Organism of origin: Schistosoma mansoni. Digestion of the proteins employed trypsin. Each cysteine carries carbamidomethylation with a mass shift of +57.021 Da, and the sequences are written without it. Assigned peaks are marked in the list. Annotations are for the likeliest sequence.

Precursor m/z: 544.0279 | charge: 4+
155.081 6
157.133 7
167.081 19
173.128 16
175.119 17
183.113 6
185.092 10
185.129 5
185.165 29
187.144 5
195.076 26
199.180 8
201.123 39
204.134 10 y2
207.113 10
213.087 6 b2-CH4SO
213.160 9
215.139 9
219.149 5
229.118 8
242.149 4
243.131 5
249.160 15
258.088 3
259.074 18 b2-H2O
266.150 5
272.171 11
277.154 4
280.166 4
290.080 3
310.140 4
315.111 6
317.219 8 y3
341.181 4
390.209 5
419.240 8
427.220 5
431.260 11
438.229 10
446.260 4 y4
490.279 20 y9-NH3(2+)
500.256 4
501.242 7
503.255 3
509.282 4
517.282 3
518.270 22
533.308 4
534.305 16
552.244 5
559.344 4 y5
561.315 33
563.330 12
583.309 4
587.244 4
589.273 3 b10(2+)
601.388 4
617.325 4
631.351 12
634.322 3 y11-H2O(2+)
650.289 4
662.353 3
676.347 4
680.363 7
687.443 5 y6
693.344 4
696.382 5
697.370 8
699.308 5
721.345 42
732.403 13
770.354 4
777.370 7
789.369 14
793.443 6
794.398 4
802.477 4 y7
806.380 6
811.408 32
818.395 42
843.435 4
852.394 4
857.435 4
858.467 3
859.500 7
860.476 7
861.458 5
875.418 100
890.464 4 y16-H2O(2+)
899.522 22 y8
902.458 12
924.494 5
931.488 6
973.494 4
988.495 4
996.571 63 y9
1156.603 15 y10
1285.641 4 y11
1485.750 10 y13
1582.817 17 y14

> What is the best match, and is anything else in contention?
EM(ox)VSKPSIECPPDKIELGK
ID confidence: 0.99
Runners-up: none in contention

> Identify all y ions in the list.
y2, y3, y4, y5, y6, y7, y8, y9, y10, y11, y13 and y14.

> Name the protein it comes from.
Sulfhydryl oxidase (A0A3Q0KJX9), residues 43 to 61.